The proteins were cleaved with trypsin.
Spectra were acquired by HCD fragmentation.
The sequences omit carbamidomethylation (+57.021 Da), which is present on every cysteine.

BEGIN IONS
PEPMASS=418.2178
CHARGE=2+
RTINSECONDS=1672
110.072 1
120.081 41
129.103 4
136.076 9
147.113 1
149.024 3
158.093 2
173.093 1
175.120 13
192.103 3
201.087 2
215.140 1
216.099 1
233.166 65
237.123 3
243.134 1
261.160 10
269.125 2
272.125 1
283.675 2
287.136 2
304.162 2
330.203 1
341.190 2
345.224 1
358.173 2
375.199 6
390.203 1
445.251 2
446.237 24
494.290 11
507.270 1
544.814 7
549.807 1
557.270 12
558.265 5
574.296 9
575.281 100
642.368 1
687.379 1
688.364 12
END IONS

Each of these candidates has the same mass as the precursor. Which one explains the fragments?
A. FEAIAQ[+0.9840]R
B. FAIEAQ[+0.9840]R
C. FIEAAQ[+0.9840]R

FIEAAQ[+0.9840]R, listed as C. Tally of matched b and y ions: 4 for A, 4 for B and 8 for C.

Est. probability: 0.99
Peaks accounted for: 120.081 -> immonium F, 158.093 -> y1-NH3, 173.093 -> int. EA-CO, 175.120 -> y1, 201.087 -> int. EA, 215.140 -> int. IE-CO, 233.166 -> a2, 243.134 -> int. IE, 261.160 -> b2, 272.125 -> int. EAA, 287.136 -> y2-NH3, 304.162 -> y2, 358.173 -> y3-NH3, 375.199 -> y3, 390.203 -> b3, 446.237 -> y4, 557.270 -> y5-H2O, 575.281 -> y5, 688.364 -> y6